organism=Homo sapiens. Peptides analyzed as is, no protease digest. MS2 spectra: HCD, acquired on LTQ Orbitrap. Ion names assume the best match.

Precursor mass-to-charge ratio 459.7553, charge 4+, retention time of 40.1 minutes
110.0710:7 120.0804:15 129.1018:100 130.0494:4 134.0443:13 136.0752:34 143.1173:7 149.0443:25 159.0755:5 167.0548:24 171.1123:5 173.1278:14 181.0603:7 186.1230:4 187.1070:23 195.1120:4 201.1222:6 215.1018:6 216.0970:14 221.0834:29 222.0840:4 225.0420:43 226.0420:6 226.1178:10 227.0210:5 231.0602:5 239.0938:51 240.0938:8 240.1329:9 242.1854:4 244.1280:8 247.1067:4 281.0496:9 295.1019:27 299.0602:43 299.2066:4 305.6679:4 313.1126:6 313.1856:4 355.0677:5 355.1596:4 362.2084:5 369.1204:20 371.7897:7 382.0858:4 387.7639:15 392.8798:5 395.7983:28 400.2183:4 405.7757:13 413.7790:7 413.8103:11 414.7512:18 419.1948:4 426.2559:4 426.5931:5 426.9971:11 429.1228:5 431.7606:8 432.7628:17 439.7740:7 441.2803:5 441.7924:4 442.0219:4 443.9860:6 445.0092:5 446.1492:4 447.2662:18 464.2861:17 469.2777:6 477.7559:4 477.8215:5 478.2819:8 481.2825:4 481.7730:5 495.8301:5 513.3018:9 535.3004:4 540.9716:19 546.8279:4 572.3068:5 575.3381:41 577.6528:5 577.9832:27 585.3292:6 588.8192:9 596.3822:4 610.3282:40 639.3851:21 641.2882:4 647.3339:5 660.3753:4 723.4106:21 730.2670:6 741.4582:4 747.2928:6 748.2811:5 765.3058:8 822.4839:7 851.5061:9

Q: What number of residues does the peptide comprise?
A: 16 residues.

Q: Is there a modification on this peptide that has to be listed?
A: No modification to report.

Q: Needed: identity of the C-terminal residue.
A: It is serine (S).

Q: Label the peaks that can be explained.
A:
136.0752: immonium Y
216.0970: b_2
299.2066: internal-IKG
305.6679: y_5²⁺
313.1126: b_3-H2O
362.2084: y_6²⁺
426.2559: y_7²⁺
426.5931: y_11³⁺
429.1228: b_4-NH3
446.1492: b_4
447.2662: y_4
464.2861: y_12³⁺
481.2825: y_8-H2O²⁺
481.7730: y_8-NH3²⁺
540.9716: y_14³⁺
546.8279: y_9²⁺
575.3381: y_10²⁺
577.6528: b_15³⁺
610.3282: y_5
639.3851: y_11²⁺
723.4106: y_6
851.5061: y_7

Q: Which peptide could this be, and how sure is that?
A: SQDDIKGIQKLYGKRS (confidence 99%)

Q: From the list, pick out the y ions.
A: y4, y5, y6, y7, y9, y10, y11, y12 and y14.